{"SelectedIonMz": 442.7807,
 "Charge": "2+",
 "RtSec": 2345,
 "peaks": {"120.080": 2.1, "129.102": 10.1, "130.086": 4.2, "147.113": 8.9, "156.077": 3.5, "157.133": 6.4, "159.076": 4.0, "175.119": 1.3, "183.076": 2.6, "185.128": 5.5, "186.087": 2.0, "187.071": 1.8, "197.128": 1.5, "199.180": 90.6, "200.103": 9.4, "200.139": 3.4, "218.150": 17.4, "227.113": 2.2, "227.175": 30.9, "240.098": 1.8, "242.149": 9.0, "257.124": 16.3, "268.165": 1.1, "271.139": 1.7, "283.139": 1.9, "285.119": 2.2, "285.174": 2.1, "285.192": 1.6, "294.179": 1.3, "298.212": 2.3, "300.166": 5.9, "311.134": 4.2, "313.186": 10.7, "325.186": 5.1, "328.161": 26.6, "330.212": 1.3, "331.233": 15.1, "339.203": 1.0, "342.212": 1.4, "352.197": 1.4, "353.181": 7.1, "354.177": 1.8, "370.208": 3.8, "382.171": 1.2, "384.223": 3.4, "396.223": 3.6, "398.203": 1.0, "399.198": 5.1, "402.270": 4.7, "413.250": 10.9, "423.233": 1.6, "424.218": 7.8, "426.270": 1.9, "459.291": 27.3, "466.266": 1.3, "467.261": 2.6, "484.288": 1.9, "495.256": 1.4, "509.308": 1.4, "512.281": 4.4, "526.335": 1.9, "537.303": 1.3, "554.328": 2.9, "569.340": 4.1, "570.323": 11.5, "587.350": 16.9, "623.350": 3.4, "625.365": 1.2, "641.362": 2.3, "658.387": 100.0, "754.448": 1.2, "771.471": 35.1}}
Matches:
  ILAQGAIAK [very strong]
PTMs: none; Molecular formula: C40H73N11O11; Error: -2.5 ppm; Bonds covered: 8 of 8; Neutral mass: 883.547 Da
Interpreted peaks:
mz,ion
147.113,y1 +K
218.150,y2 +A
331.233,y3 +I
402.270,y4 +A
459.291,y5 +G
587.350,y6 +Q
294.179,y6^2
658.387,y7 +A
771.471,y8 +L
227.175,b2 +IL
298.212,b3 +A
426.270,b4 +Q
554.328,b6 +GA
129.102,y1-18
130.086,y1-17
200.139,y2-18
570.323,y6-17
641.362,y7-17
754.448,y8-17
466.266,b5-17
537.303,b6-17
199.180,a2
526.335,a6
157.133,LA-28 internal
185.128,LA internal
186.087,QG internal
200.103,AQ internal
242.149,GAI internal
257.124,AQG internal
313.186,LAQ internal
328.161,AQGA internal
370.208,LAQG internal

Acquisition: The biological source of the sample is Marchantia polymorpha. The sample was digested using trypsin. Spectra were acquired by HCD fragmentation; the instrument was Orbitrap Exploris 480.